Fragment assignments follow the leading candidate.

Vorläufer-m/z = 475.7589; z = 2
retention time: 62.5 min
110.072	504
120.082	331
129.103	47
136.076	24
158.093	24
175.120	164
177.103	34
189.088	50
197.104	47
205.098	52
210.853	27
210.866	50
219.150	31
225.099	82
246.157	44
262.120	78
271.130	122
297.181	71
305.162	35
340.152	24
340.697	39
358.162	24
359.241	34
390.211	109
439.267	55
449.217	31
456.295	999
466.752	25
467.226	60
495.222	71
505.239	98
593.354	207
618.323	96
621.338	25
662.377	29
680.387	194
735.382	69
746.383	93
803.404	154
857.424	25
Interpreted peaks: [(110.072, "imm. H"), (158.093, "y1-NH3+"), (175.120, "y1+"), (197.104, "int(SH-CO)"), (225.099, "int(SH)"), (246.157, "y2+"), (271.130, "b2+"), (297.181, "y5++"), (340.152, "b3-H2O+"), (340.697, "y6++"), (358.162, "b3+"), (359.241, "y3+"), (439.267, "y4-NH3+"), (456.295, "y4+"), (466.752, "precursor-H2O++"), (467.226, "a4+"), (495.222, "b4+"), (593.354, "y5+"), (662.377, "y6-H2O+"), (680.387, "y6+")]
Suggested sequence: [Formyl]-ELSHPIAR [0.85]
Modifications: formylation on the N-terminus | Molecular formula: C41H67N13O13 | Precursor mass error: +5.4 ppm | Share of listed intensity explained: 66% | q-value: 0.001 | Protein match: GM14349p (anon-WO0153538.36, Q9VAC1) | Position in protein: 37-44 | Taxon: Drosophila melanogaster | Neutral mass: 949.503 Da | Residues whose order the peaks leave open: E1-L2

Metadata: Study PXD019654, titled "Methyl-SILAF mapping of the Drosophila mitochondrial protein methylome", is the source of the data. The sample analysed here came from Drosophila melanogaster. The protein sample was treated with trypsin for digestion. Ion dissociation was performed by HCD.